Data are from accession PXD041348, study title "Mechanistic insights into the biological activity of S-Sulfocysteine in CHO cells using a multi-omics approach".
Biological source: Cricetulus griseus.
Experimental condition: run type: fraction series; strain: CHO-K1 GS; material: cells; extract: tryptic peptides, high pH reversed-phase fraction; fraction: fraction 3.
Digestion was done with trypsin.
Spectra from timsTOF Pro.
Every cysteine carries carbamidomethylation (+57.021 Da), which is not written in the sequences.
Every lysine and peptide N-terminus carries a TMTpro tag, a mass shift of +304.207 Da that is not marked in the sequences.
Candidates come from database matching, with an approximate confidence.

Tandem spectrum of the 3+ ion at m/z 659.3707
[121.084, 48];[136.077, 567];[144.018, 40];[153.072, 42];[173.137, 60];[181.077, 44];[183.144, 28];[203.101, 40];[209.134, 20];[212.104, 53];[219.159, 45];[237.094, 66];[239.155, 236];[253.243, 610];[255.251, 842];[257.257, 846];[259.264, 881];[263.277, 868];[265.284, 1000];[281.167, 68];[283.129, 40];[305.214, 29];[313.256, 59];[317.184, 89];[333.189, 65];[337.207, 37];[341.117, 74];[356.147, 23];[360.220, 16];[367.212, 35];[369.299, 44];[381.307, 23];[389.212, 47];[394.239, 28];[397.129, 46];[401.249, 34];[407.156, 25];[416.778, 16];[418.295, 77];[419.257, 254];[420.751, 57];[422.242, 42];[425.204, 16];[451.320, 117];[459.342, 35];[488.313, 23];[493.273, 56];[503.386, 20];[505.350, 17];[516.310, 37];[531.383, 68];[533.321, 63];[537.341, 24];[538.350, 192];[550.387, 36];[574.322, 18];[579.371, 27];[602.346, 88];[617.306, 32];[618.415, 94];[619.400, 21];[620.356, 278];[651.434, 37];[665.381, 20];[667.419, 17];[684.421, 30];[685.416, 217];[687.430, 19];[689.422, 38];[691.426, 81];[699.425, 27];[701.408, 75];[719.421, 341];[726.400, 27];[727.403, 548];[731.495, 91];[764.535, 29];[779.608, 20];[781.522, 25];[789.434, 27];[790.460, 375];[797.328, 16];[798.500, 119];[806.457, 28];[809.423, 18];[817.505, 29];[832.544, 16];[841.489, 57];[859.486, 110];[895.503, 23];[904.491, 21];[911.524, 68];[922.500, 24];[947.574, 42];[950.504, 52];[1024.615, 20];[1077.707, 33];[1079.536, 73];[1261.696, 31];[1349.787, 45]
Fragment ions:
- 305.214: cleaved tag
- 418.295: b1
- 451.320: y1
- 533.321: b2
- 538.350: y2
- 602.346: b3-18
- 620.356: b3
- 667.419: y3-18
- 685.416: y3
- 691.426: a4
- 701.408: b4-18
- 719.421: b4
- 790.460: b5
- 798.500: y4
- 922.500: a6
- 950.504: b6
- 1079.536: b7
First choice: LDSVACEVLFSK 99%
Chemical formula: C76[13C]14H148N16[15N]4O26S
Theoretical neutral mass: 1975.0945 Da
Mass error: -2.2 ppm
Bonds covered: 11 of 11
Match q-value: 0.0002
Source protein: E3 ubiquitin-protein ligase UBR4 isoform X2 (Ubr4, A0A9J7FF48)
Location: 948-959
Taxon: Cricetulus griseus
Measured neutral mass: 1975.090 Da
Residues whose order the peaks leave open: none